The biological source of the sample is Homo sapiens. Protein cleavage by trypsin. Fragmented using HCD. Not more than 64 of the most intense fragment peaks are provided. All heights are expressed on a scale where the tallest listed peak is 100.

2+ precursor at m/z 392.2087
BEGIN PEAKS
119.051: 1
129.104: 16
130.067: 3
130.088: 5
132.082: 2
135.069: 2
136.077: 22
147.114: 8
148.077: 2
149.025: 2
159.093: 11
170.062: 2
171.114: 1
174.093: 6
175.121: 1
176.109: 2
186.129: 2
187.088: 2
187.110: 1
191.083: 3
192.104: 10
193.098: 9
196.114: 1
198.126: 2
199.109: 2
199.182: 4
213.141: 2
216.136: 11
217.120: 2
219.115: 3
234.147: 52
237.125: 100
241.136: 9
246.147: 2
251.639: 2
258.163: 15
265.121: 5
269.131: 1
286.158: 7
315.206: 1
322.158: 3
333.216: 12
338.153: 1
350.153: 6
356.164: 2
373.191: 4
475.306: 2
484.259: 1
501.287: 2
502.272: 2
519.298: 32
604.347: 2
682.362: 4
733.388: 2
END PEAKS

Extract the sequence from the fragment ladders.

The neutral mass is 782.403 Da for the 2+ precursor at m/z 392.2087.

The y series is read from the C-terminus and starts from water plus a proton (19.018):
y1 147.114: +128.096 = K
y2 234.147: +87.033 = S
y3 333.216: +99.069 = V
y4 519.298: +186.082 = W
y5 682.362: +163.064 = Y
Step from the last y ion to MH+: 101.05 = T

TYWVSK is the matched peptide, and its calculated mass is 782.396 Da.

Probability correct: 99%
What each peak is: 147.11 y(1), 234.15 y(2), 333.22 y(3), 519.30 y(4), 682.36 y(5), 265.12 b(2), 129.10 y(1)-H2O, 130.09 y(1)-NH3, 216.14 y(2)-H2O, 217.12 y(2)-NH3, 315.21 y(3)-H2O, 501.29 y(4)-H2O, 502.27 y(4)-NH3, 251.64 y(4)-NH3++, 237.13 a(2), 187.11 internal VS, 258.16 internal WV-CO, 286.16 internal WV, 322.16 internal YW-CO, 350.15 internal YW, 373.19 internal WVS, 136.08 immonium Y, 159.09 immonium W